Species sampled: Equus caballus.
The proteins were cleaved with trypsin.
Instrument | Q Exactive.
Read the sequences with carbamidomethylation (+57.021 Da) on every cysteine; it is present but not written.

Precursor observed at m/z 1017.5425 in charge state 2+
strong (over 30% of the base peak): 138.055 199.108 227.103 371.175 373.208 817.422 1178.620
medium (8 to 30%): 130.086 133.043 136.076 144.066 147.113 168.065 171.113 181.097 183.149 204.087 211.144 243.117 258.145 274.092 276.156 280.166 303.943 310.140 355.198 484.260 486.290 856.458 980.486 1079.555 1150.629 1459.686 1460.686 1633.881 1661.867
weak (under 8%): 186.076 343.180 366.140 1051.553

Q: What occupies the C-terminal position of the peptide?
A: Residue: lysine (K).

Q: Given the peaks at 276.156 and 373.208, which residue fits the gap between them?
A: Gap of 97.052 observed, consistent with residue mass 97.053 for proline (P).

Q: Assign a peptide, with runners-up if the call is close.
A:
1. RPVTFTDYVVPLCLPEK - 0.99

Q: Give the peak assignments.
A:
ion	m/z
y1-NH3	130.086
immonium C(cam)	133.043
immonium Y	136.076
y1	147.113
int(PL-CO)	183.149
int(PE-CO)	199.108
int(PL)	211.144
int(PE)	227.103
y2-H2O	258.145
y2	276.156
y3-H2O	355.198
int(PLC)	371.175
y3	373.208
int(PLCL)	484.260
y4	486.290
b7	817.422
y7	856.458
b8	980.486
a9	1051.553
b9	1079.555
a10	1150.629
b10	1178.620
a14	1633.881
b14	1661.867

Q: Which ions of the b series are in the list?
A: b7, b8, b9, b10 and b14.

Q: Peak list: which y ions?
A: y1, y2, y3, y4 and y7.

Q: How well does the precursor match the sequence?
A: The calculated value is m/z 1017.5401, and the resulting error is +2.4 ppm.